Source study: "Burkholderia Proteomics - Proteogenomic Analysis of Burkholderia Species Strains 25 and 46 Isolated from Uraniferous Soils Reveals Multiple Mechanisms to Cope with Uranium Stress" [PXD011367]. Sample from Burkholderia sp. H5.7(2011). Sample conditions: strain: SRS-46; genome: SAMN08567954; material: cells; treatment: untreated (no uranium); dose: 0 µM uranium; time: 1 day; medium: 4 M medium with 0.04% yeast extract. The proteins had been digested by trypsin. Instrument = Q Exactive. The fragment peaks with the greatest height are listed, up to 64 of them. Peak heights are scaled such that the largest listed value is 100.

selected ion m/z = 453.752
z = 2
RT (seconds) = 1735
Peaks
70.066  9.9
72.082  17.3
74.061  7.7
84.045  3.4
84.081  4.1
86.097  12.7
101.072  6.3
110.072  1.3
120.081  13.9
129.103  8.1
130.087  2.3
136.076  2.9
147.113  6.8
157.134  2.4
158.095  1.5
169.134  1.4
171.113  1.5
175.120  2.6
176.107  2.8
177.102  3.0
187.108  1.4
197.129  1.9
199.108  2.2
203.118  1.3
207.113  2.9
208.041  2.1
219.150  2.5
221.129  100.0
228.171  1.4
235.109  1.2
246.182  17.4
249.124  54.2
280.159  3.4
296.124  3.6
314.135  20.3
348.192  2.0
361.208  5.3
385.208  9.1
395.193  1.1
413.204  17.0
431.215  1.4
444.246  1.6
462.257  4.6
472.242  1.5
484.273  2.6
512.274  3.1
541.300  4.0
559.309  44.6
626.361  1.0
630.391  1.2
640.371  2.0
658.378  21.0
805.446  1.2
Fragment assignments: {"147.113": "y1 +K", "246.182": "y2 +V", "361.208": "y3 +D", "462.257": "y4 +T", "559.309": "y5 +P", "280.159": "y5^2", "658.378": "y6 +V", "805.446": "y7 +F", "249.124": "b2 +TF", "348.192": "b3 +V", "129.103": "y1-18", "130.087": "y1-17", "228.171": "y2-18", "444.246": "y4-18", "541.300": "y5-18", "640.371": "y6-18", "74.061": "a1", "221.129": "a2", "169.134": "internal VP-28", "171.113": "internal PT-28", "197.129": "internal VP", "199.108": "internal PT", "296.124": "internal PTD-18", "314.135": "internal PTD", "413.204": "internal VPTD", "70.066": "P immonium", "72.082": "V immonium", "84.081": "K-17 immonium", "120.081": "F immonium"}
Candidates, best first:
1. TFVPTDVK, probability 0.99
Formula: C42H67N9O13; Bonds covered: 7 of 7; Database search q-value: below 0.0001; Measured neutral mass: 905.489 Da; Order not fixed by the main ion series: none